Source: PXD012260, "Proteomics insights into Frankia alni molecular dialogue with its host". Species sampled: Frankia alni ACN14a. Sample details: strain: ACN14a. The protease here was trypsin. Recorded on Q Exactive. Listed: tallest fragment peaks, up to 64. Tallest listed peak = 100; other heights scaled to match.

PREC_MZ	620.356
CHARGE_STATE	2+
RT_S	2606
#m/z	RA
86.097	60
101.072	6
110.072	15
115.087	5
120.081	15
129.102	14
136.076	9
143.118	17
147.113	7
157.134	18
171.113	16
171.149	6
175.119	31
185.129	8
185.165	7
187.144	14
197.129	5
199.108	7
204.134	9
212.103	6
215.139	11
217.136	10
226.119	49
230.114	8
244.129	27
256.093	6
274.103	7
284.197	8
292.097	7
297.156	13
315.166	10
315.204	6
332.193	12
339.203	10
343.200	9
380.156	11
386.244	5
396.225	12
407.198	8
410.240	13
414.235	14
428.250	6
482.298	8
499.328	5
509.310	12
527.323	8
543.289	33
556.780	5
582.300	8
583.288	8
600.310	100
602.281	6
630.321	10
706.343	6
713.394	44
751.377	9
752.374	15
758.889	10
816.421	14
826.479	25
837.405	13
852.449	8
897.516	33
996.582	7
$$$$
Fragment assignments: y1 +K = 147.113 | y2 +G = 204.134 | y4 +GA = 332.193 | y6 +PN = 543.289 | y7 +G = 600.310 | y8 +L = 713.394 | y9 +L = 826.479 | y10 +A = 897.516 | y11 +V = 996.582 | b3 +GSV = 244.129 | b4 +V = 343.200 | b5 +A = 414.235 | b6 +L = 527.323 | y1-H2O = 129.102 | y4-NH3 = 315.166 | y7-NH3 = 583.288 | b3-H2O = 226.119 | b5-H2O = 396.225 | b6-H2O = 509.310 | a4 = 315.204 | internal VA-CO = 143.118 | internal AL-CO = 157.134 | internal VA = 171.113 | internal AL = 185.129 | internal PN = 212.103 | internal VAL = 284.197 | imm(L/I) = 86.097
Leading candidate: GSVVALLGPNGAGK
How sure: almost certain, 99%
Monoisotopic mass: 1238.6983 Da
Intensity explained: 62%
Bond coverage: 9 of 13
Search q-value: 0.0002
Source protein: High-affinity branched-chain amino acid transport protein (ABC superfamily, atp_bind) (livF, Q0RKF4)
Location: 47-60
Organism: Frankia alni